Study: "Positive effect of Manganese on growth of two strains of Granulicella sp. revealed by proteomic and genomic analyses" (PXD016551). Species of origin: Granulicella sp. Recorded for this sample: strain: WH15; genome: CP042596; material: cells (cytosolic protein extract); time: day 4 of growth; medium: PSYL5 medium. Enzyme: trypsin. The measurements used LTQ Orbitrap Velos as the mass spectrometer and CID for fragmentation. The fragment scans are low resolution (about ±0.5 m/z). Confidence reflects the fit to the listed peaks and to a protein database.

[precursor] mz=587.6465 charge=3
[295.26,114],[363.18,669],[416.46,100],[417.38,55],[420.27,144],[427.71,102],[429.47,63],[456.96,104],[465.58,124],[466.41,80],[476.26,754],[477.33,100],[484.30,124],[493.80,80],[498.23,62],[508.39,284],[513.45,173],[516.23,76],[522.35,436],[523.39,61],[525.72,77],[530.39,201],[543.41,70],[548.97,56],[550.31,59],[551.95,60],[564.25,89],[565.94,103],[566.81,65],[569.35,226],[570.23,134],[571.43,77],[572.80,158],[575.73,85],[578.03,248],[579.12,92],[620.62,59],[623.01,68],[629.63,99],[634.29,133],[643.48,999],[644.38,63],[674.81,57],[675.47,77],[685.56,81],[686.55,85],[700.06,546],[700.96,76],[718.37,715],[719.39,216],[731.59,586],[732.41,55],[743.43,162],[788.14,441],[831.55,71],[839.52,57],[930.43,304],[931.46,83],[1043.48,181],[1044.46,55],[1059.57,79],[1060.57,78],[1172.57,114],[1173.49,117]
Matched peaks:
b11 2+ 643.48
y4 476.26
y6 718.37
y3 363.18
y12 2+ 731.59
b12 2+ 700.06
b9 2+ 522.35
b8 930.43
y6 isotope 719.39
y9-H2O 2+ 530.39
b9 1043.48
b9-H2O 2+ 513.45
b13 2+ 743.43
b11-H2O 2+ 634.29
b8 2+ 465.58
y5 2+ 295.26
b10 1172.57
y4 isotope 477.33
y7 2+ 416.46
b8 isotope 931.46
y9-H2O 1059.57
y7 831.55
y11 2+ 674.81
b9 isotope 1044.46
Match: GE(+14.02)VLDRDMIELISTR
Assignment confidence: 60%
Observed mass: 1759.918 Da